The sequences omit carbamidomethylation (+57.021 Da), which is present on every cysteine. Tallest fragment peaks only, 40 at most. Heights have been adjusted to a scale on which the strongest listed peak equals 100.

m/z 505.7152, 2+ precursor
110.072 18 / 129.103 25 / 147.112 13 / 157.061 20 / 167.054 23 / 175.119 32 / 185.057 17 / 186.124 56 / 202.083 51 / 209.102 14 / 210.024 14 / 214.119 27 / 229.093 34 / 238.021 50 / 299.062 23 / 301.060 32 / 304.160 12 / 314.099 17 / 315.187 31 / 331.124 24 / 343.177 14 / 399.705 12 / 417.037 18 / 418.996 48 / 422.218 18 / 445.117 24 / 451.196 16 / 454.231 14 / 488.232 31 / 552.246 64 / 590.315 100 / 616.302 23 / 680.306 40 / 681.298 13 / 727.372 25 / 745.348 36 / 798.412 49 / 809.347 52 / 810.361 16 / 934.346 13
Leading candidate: SNEQTM[Oxidation]ER 0.99
Modified residues: oxidation on M6 | Precursor error: +2.3 ppm | Matched intensity: 33% | Bonds covered: 6 of 7 | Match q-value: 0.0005
Fragment assignments: {"y4": 552.246, "y6": 809.347, "b2": 202.083, "y5": 680.306, "y6-CH4SO": 745.348, "y1": 175.119, "b3": 331.124, "y5-CH4SO": 616.302, "b3-NH3": 314.099, "b2-NH3": 185.057, "y3": 451.196, "y2": 304.160}

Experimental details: Protein cleavage by trypsin. Precursors were fragmented using HCD; instrument: Orbitrap Fusion Lumos.